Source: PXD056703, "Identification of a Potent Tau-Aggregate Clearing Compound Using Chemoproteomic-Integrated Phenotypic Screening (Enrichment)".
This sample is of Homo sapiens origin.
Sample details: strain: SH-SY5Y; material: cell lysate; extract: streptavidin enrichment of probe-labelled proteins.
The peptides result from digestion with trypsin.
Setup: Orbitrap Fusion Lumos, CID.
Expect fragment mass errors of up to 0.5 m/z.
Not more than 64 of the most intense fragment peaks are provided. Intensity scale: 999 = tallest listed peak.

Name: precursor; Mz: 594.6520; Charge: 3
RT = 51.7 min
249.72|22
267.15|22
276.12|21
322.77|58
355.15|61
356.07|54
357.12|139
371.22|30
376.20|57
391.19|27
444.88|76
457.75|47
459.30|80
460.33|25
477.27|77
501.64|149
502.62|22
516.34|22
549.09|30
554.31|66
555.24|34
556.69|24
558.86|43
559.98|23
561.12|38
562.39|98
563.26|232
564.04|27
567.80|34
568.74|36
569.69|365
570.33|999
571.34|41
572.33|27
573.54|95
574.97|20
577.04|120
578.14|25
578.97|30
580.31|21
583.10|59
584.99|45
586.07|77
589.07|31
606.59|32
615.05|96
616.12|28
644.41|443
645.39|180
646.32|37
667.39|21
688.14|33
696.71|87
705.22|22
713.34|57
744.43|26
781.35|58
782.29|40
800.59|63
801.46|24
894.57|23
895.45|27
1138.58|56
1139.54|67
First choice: K(+229.16)TGQPM(+15.99)INLYTDR 98%
Mods: a TMT 6/10/11-plex tag on K1 and oxidation on M6; Theoretical neutral mass: 1780.9345 Da; Error: -0.2 ppm; Share of listed intensity explained: 35%; Bonds covered: 8 of 12; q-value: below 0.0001; Residues whose order the peaks leave open: K1-T2, P5-M6, T11-R13
Explained peaks:
- b_6 2+, 444.88
- b_2, 459.30
- b_2 isotope, 460.33
- b_7 2+, 501.64
- b_3, 516.34
- y_4, 554.31
- y_9 2+, 569.69
- b_9 2+, 615.05
- b_4, 644.41
- b_4 isotope, 645.39
- y_5, 667.39
- b_10 2+, 696.71
- y_6, 781.35
- y_7, 894.57
- y_9, 1138.58